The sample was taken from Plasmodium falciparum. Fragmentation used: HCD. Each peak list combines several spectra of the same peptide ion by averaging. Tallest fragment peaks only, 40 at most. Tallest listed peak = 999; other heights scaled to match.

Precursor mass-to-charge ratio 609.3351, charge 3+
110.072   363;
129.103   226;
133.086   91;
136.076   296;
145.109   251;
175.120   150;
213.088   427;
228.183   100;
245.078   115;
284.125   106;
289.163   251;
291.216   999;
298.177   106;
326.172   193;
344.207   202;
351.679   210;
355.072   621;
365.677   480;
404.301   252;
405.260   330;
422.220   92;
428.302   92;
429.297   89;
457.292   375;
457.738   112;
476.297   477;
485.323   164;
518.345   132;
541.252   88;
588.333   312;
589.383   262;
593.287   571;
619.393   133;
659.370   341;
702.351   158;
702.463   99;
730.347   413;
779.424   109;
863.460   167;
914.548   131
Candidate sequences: {"[+144.1021]-AGALMAFGLAC[+57.0215]TNIK[+144.1021]": "99%"}
Mods: an iTRAQ 4-plex tag on the N-terminus, carbamidomethylation on C11 and an iTRAQ 4-plex tag on K15; Formula: C75[13C]6H136N20[15N]2O21S2; Explained intensity: 33%; Bond coverage: 10 of 14
Annotated peaks:
ion	m/z
y1	291.216
y2	404.301
y3	518.345
y4	619.393
y5	779.424
b3	344.207
b4	457.292
b5	588.333
b6	659.370
b8	863.460
a4	429.297
tag ion	145.109